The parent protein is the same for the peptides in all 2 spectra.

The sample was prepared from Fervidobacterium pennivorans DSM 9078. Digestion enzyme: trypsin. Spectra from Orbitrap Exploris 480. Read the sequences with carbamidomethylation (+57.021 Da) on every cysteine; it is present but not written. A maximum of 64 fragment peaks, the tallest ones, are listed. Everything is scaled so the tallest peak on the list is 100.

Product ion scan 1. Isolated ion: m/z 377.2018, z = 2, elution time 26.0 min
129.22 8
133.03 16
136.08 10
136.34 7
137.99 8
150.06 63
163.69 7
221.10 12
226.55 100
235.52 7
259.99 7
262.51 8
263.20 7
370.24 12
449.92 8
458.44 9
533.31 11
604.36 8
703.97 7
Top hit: KAVAYAM
Match confidence: fairly confident
Annotation: imm(Y) at 136.08, y1 at 150.06, y2 at 221.10, b4 at 370.24, b5 at 533.31

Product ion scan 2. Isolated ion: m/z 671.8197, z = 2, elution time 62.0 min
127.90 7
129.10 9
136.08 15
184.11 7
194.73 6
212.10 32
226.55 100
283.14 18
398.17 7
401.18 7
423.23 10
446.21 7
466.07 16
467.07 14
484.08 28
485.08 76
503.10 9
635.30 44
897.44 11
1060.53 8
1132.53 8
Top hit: PNAYYVPDFEK
Match confidence: confident
Annotation: y1-H2O at 129.10, imm(Y) at 136.08, a2 at 184.11, b2 at 212.10, b3 at 283.14, y3 at 423.23, y5 at 635.30, y7 at 897.44

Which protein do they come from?
ABC-type dipeptide transport system, periplasmic component (Ferpe_1837, H9UEE5).

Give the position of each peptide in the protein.
KAVAYAM (328-334), PNAYYVPDFEK (494-504).

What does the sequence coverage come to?
18 of 577 residues (3%).